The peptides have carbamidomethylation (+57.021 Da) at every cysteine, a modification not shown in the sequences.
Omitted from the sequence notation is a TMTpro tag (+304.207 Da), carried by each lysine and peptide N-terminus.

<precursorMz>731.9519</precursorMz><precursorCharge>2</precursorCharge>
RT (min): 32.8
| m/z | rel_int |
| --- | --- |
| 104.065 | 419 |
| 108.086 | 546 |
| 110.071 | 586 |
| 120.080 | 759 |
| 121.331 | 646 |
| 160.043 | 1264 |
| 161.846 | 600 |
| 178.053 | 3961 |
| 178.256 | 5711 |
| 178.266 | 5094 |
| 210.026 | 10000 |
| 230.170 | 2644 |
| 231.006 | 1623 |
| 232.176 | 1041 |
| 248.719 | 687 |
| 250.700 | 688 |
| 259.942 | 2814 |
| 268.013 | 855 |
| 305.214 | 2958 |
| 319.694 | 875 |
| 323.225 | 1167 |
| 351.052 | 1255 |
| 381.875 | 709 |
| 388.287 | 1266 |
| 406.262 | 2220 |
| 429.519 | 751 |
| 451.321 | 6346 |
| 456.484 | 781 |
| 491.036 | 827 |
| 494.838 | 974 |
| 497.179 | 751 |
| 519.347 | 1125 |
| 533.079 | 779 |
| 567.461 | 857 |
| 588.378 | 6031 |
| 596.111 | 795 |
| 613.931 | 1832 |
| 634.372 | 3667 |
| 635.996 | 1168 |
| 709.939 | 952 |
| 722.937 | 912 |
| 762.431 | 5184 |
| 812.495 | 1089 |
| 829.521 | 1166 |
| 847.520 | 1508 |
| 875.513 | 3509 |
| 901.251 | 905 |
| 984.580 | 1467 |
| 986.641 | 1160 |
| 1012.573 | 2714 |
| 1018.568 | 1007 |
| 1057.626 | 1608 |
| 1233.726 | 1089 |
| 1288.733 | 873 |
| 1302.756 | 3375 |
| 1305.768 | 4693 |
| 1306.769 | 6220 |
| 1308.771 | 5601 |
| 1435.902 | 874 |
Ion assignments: y1 +K 451.321; y2 +H 588.378; y4 +QI 829.521; y6 +ID 1057.626; b1 +T 406.262; b2 +I 519.347; b3 +D 634.372; b4 +Q 762.431; b5 +I 875.513; b6 +H 1012.573; y4-NH3 812.495; a5 847.520; a6 984.580; parent-H2O++ 722.937; immonium H 110.071; whole tag 305.214
Best hit: TIDQIHK 0.99
Modified residues: only the fixed ones; Chemical formula: C53[13C]14H113N13[15N]4O18; Calculated mass: 1461.8801 Da; Precursor error: +6.3 ppm; Share of listed intensity explained: 34%; Protein's organism: Mus musculus

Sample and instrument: This sample is of Mus musculus origin. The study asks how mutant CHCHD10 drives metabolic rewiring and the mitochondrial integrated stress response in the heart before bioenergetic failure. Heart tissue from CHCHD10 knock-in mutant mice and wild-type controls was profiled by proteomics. Digested with trypsin. Data were collected with HCD fragmentation on Orbitrap Fusion Lumos.